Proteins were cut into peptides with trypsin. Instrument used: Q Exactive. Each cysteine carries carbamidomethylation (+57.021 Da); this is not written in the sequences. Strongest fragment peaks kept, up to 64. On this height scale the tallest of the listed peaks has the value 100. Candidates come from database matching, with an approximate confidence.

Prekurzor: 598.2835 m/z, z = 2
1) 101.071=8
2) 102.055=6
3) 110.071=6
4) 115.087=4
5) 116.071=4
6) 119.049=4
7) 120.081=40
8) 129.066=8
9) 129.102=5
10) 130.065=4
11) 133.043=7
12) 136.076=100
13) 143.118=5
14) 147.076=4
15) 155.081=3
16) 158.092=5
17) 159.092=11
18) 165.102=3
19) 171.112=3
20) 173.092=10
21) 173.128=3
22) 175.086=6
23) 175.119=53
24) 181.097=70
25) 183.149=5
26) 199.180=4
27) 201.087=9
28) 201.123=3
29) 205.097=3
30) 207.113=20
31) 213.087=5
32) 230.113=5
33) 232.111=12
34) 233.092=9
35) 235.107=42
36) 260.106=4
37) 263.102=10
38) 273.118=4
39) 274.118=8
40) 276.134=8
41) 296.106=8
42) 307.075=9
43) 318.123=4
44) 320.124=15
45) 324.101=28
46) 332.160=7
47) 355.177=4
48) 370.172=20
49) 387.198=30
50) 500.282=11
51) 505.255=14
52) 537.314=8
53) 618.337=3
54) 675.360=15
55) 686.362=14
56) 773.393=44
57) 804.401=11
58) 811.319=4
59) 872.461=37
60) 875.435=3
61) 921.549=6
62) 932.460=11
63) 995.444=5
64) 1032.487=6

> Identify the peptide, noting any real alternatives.
YCVSWIPDR, probability 0.99

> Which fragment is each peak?
Imm-C(cam) = 133.043 | Imm-Y = 136.076 | y1-NH3 = 158.092 | Imm-W = 159.092 | y1 = 175.119 | int PD = 213.087 | int CV-CO = 232.111 | int CV = 260.106 | y2-NH3 = 273.118 | int SW = 274.118 | a2 = 296.106 | b2 = 324.101 | y3-NH3 = 370.172 | y3 = 387.198 | y4 = 500.282 | y5 = 686.362 | y6 = 773.393 | y7 = 872.461 | y8 = 1032.487

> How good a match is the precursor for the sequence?
The mass error is +2.7 ppm, as the calculated m/z is 598.2819.

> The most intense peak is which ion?
m/z 136.076: Imm-Y, the immonium ion of tyrosine.

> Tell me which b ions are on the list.
b2.

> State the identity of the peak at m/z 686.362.
It is y5 at m/z 686.362: the last 5 residues (WIPDR), charge 1+.